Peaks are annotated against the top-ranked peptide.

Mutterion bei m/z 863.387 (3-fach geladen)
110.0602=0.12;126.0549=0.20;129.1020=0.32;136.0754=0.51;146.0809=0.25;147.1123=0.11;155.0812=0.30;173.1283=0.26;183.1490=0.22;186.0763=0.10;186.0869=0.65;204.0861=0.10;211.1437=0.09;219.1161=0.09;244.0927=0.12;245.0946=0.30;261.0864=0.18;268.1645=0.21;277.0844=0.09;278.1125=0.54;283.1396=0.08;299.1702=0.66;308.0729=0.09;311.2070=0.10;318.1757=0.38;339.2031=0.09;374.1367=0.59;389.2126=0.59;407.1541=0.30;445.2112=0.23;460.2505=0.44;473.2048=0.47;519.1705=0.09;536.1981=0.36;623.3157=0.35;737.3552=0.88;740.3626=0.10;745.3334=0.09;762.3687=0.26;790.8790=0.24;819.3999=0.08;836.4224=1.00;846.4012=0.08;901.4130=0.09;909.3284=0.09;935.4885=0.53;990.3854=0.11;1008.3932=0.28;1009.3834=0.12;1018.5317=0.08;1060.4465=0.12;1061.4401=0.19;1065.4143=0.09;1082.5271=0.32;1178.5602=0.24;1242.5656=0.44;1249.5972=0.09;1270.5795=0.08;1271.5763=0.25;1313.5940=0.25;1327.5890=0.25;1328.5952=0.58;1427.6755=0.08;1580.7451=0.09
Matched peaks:
147.1123,y1+
318.1757,y3+
389.2126,y4+
460.2505,y5+
623.3157,y6+
737.3552,y7+
836.4224,y8+
935.4885,y9+
1082.5271,y10+
1242.5656,y11+
1313.5940,y12+
762.3687,y14++
1580.7451,y15+
790.8790,y15++
278.1125,b2+
407.1541,b3+
536.1981,b4+
909.3284,b7+
1008.3932,b8+
1065.4143,b9+
129.1020,y1-H2O+
819.3999,y8-NH3+
1018.5317,y10-CH4SO+
1178.5602,y11-CH4SO+
1249.5972,y12-CH4SO+
261.0864,b2-NH3+
519.1705,b4-NH3+
990.3854,b8-H2O+
155.0812,int(GP)
183.1490,int(PL-CO)
211.1437,int(PL)
244.0927,int(NE)
245.0946,int(PM[Oxidation])
268.1645,int(GPL)
277.0844,int(M[Oxidation]E)
308.0729,int(C[Carbamidomethyl]M[Oxidation])
339.2031,int(GPLA)
374.1367,int(EPM[Oxidation])
473.2048,int(PM[Oxidation]EV)
136.0754,imm Y
Interpretation: YNEEPM[Oxidation]EVGPLAC[Carbamidomethyl]M[Oxidation]VVNYAAGNK
Match probability: 99%
Molecular formula: C110H170N28O38S3
Calculated mass: 2587.1393 Da
Explained intensity: 71%
Protein: Quinone-reactive Ni/Fe-hydrogenase large chain (NAMH_0575, B9L8N3)
Protein positions: 383-405
Observed mass: 2587.139 Da
Residues the ladder does not order: Y1-N2, P5-E7, P10-L11, G21-N22

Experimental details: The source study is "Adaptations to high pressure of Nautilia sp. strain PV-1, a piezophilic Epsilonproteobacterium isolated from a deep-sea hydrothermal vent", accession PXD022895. Source species: Nautilia sp. PV-1. Sample details: strain: PV-1; material: cells; genome: NZ_CP026530. Cleaved with trypsin. The spectra were recorded on Q Exactive HF.